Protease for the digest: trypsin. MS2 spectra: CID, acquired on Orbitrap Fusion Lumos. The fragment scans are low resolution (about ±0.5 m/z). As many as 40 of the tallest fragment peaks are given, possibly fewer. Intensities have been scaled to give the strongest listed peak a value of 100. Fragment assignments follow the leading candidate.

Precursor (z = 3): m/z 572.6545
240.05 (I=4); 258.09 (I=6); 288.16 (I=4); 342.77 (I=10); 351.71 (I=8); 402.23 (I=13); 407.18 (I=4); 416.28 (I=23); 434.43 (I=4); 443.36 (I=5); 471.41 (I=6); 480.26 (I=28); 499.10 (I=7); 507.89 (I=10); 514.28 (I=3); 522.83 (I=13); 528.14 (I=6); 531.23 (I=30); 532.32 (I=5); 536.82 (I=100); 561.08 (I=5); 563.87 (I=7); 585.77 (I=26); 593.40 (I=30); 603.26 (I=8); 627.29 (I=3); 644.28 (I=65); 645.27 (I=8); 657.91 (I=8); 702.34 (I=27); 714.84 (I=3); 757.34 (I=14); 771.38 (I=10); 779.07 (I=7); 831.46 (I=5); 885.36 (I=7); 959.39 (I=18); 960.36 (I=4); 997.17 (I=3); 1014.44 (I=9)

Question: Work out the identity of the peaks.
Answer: {"536.82": "b8²⁺", "644.28": "y5", "531.23": "y4", "593.40": "b9²⁺", "480.26": "b7²⁺", "702.34": "b5", "416.28": "b6²⁺", "959.39": "b7", "757.34": "y6", "402.23": "y3", "507.89": "y8²⁺", "771.38": "b12²⁺", "1014.44": "y8", "603.26": "b4", "351.71": "b5²⁺", "645.27": "y5 iso1", "657.91": "b10²⁺", "885.36": "y7", "532.32": "y4 iso1", "831.46": "b6", "443.36": "y7²⁺", "288.16": "y2", "407.18": "b6-H2O²⁺", "960.36": "b7 iso1", "627.29": "y5-NH3", "714.84": "b11²⁺"}

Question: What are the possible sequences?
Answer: [+229.1629]-SANTVEQIIENLR (99%)

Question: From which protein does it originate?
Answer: 3-hydroxyisobutyryl-CoA hydrolase, mitochondrial (Hibch, Q8QZS1), residues 272 to 284.